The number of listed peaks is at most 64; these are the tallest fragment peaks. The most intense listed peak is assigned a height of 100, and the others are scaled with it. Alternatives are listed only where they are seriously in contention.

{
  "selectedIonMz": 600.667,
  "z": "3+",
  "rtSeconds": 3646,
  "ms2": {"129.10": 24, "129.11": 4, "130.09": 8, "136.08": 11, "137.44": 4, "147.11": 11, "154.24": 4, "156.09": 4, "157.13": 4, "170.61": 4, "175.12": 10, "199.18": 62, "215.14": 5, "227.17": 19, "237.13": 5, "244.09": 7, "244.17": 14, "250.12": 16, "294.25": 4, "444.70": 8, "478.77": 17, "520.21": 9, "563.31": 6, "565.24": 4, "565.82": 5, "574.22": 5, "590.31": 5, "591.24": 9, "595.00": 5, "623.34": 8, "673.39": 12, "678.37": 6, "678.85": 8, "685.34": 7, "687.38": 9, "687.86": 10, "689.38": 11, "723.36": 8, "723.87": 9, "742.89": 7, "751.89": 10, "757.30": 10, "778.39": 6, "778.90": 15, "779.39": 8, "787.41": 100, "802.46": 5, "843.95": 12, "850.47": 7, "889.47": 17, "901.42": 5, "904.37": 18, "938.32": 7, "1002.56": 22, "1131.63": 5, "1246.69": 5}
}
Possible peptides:
1) LIAEQDKLTDELRQK, 99%
Calculated mass: 1798.9789 Da; Matched intensity: 58%; Bond coverage: 10 of 14; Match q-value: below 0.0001; Protein: RNA helicase (BATR1942_21115, A0ABM5M4F1); Position in protein: 77-91; Protein's organism: Bacillus atrophaeus; Precursor neutral mass: 1798.979 Da; Order not fixed by the main ion series: T9-D10, E11-Q14
Fragment matches: y13++ at 787.41, a2 at 199.18, y1-H2O at 129.10, y8 at 1002.56, b2 at 227.17, y7 at 889.47, y13-NH3++ at 778.90, y5 at 673.39, y14++ at 843.95, y1 at 147.11, y12++ at 751.89, y11++ at 687.38, y11-NH3++ at 678.85, y1-NH3 at 130.09, y10++ at 623.34, internal-QD at 244.09, y12-H2O++ at 742.89, y11-H2O++ at 678.37, y9++ at 565.82, internal-LT at 215.14

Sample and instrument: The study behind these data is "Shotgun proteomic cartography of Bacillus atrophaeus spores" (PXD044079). The biological material was derived from Bacillus atrophaeus ATCC 9372. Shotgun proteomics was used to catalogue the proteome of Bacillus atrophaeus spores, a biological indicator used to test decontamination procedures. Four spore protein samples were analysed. Sample details: strain: ATCC 9372; material: spores; extract: SDS-PAGE single band, trypsin digest. The proteins had been digested by trypsin. Acquisition was done on Q Exactive HF.